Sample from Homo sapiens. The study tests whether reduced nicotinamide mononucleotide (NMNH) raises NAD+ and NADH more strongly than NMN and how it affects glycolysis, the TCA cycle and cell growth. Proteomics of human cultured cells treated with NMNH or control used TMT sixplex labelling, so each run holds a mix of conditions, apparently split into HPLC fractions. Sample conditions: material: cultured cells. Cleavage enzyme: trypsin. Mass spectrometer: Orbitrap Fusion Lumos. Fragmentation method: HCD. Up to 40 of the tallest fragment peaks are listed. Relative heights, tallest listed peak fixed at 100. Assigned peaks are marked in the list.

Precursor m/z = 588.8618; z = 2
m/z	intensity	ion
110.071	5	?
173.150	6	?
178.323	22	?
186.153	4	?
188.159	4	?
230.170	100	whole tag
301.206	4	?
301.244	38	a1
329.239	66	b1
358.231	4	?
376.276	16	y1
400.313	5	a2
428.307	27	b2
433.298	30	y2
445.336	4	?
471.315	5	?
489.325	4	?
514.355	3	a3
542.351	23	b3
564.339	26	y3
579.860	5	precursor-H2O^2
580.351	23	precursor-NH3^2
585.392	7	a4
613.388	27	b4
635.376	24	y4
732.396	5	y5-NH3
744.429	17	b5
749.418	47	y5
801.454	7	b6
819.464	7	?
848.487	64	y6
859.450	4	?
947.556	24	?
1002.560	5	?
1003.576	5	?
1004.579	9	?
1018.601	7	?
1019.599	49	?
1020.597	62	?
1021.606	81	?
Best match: [TMT6plex]-VVNAMGK[TMT6plex], near certain, 99%
Theoretical neutral mass: 1175.7102 Da | Precursor mass error: -1.0 ppm | Cleavages seen: 6 of 6 | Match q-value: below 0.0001 | Observed mass: 1175.709 Da | Order not fixed by the main ion series: none